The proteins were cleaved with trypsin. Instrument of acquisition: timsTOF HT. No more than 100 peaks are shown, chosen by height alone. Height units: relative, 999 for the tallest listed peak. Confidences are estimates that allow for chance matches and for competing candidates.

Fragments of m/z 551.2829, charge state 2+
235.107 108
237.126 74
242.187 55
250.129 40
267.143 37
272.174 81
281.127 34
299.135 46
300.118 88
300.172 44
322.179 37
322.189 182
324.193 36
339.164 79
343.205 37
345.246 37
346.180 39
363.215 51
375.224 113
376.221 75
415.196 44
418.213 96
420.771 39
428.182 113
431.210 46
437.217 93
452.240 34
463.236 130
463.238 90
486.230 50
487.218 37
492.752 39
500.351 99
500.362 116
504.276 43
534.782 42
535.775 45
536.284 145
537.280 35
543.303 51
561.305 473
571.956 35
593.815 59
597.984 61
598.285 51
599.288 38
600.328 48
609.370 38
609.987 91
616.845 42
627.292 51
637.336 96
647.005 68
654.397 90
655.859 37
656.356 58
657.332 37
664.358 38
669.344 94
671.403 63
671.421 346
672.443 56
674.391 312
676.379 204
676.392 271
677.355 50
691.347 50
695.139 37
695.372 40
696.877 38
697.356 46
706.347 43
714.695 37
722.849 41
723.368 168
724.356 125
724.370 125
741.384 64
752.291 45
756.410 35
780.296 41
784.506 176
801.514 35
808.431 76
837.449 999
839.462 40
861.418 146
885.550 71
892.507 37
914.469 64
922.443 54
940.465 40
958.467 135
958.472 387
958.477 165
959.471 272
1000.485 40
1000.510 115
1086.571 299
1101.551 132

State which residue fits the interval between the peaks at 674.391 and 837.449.
The gap equals 163.058 and corresponds to tyrosine (Y), which has a residue mass of 163.063.

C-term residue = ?
Lysine [K].

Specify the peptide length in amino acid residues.
Residue count: 8.

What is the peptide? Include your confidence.
TYYLWIDK, 99%

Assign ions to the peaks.
237.13 is a2 | 375.22 is y3 | 415.20 is internal WID | 428.18 is b3 | 463.24 is internal YLW | 543.30 is y4-H2O | 561.31 is y4 | 674.39 is y5 | 837.45 is y6 | 1000.51 is y7

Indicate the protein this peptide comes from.
Uncharacterized protein (D1631_15340, A0A3M7TJC9), residues 167 to 174; it is shared, with other genes numbering 1.

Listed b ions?
b3.

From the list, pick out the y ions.
y3, y4, y5, y6 and y7.

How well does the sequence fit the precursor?
m/z calculated: 551.2844. Resulting error: -2.7 ppm.